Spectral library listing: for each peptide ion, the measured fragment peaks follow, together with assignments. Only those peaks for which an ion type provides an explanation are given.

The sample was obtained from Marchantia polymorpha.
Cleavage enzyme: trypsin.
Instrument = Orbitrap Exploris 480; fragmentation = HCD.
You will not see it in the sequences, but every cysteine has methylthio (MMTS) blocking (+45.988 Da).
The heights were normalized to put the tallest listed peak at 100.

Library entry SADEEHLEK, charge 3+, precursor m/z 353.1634
129.102	22	y1-H2O+
130.086	22	y1-NH3+
131.081	100	a2+
141.066	12	b2-H2O+
147.113	25	y1+
159.076	27	b2+
187.071	9	internal-AD
217.082	24	internal-DE-CO
223.155	4	internal-HL-CO
245.076	12	internal-DE
249.098	8	internal-EH-H2O
251.150	10	internal-HL
258.145	13	y2-H2O+
267.109	8	internal-EH
276.155	8	y2+
319.168	5	y5-H2O++
362.182	7	internal-EHL-H2O
378.140	7	internal-EEH-H2O
380.192	12	internal-EHL
383.689	15	y6-H2O++
389.239	14	y3+
396.150	7	internal-EEH
450.208	14	y7++
509.235	8	internal-EEHL
511.178	15	internal-DEEH
526.297	15	y4+
637.329	5	y5-H2O+
655.340	13	y5+
784.382	7	y6+
899.408	7	y7+
ID confidence: near certain, 99%

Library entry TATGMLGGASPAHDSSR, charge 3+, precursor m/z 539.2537
141.065	7	internal-TG-H2O
145.097	100	a2+
159.076	12	internal-TG
161.074	6	internal-GM-CO
171.113	5	internal-LG
173.092	64	b2+
175.119	7	y1+
186.087	11	internal-GGA
189.069	7	internal-GM
228.134	11	internal-LGG
272.106	6	internal-TGM-H2O
273.119	9	internal-GGAS
290.116	23	internal-TGM
301.137	20	y5++
313.150	9	b4-H2O+
336.656	7	y6++
349.182	25	y3+
385.182	46	y7++
428.698	22	y8++
444.190	6	b5-H2O+
464.207	22	y4+
492.728	20	y10++
512.233	8	y11-H2O++
521.238	67	y11++
577.780	31	y12++
601.268	26	y5+
671.814	5	y14++
672.305	23	y6+
769.357	95	y7+
856.389	36	y8+
927.425	10	y9+
984.447	19	y10+
1041.469	60	y11+
1154.553	15	y12+
ID confidence: near certain, 99%

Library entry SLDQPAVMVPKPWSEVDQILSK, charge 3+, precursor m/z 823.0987
129.102	25	y1-H2O+
141.102	6	internal-PA-CO
169.097	23	internal-PA
173.128	100	a2+
201.123	46	b2+
226.154	34	internal-PK
231.116	7	internal-VM
234.145	13	y2+
244.092	26	internal-DQ
268.165	29	internal-PAV
302.152	5	internal-AVM
316.150	27	b3+
347.228	8	y3+
399.206	30	internal-PAVM
444.210	5	b4+
498.273	17	internal-PAVMV
588.370	7	y5+
651.338	8	y11++
763.910	15	y13++
878.968	10	y15++
1012.544	22	y18++
1018.538	13	y9+
1301.669	33	y11+
1526.819	47	y13+
ID confidence: near certain, 99%